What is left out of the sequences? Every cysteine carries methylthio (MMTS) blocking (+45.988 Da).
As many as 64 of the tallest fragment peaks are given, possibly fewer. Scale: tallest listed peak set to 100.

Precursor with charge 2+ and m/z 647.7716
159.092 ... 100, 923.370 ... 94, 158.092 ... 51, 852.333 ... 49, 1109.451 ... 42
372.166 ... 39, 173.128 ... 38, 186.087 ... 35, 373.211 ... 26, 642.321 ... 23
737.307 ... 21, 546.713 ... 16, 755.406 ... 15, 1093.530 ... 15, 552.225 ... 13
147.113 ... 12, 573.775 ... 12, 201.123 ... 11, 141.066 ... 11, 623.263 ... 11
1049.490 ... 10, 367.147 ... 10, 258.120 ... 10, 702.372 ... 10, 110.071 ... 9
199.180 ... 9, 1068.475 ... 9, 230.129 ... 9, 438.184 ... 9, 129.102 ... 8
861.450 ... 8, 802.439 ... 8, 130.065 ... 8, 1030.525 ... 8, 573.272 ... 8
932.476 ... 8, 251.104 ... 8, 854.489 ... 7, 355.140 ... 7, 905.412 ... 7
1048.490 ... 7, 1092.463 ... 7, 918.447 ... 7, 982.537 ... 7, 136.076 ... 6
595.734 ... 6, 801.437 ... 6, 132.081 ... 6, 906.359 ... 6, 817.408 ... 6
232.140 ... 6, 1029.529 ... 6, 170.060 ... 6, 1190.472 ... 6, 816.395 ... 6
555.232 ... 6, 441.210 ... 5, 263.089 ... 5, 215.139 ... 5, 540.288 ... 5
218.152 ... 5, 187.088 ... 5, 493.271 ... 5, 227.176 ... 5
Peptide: NAWADNANACAK (high)
Formula: C52H79N17O18S2
Calculated mass: 1293.5230 Da
Share of listed intensity explained: 58%
Protein match: Phosphatidylinositol-3-phosphatase SAC1 (Sacm1l, Q9ES21)
Residues: 436-447
Taxon: Rattus norvegicus
Order taken from the database: N1-A2
Fragment matches: 129.10 = y1-H2O, 147.11 = y1, 158.09 = a2, 159.09 = immonium W, 186.09 = b2, 187.09 = b2 isotope, 201.12 = y2-NH3, 218.15 = y2, 355.14 = b3-NH3, 367.15 = y3, 372.17 = b3, 438.18 = y4, 546.71 = y10-NH3(2+), 552.23 = y5, 555.23 = y10(2+), 623.26 = y6, 737.31 = y7, 852.33 = y8, 923.37 = y9, 1109.45 = y10
Another precursor seems to contribute: SPQQVLPTPDGR (2+, m/z 647.85): 232.14 = y2, 441.21 = b4, 642.32 = y6, 755.41 = y7, 982.54 = y9

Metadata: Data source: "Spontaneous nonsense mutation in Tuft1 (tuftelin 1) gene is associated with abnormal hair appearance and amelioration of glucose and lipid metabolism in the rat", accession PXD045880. The sample material stems from Rattus norvegicus. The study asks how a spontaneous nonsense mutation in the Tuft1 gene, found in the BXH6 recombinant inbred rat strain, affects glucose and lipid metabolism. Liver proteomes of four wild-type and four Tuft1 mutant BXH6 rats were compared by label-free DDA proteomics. Experimental condition: strain: BXH6 recombinant inbred; material: liver; genotype: wild type. The digest was prepared with trypsin. MS2 spectra: HCD, acquired on Orbitrap Exploris 480.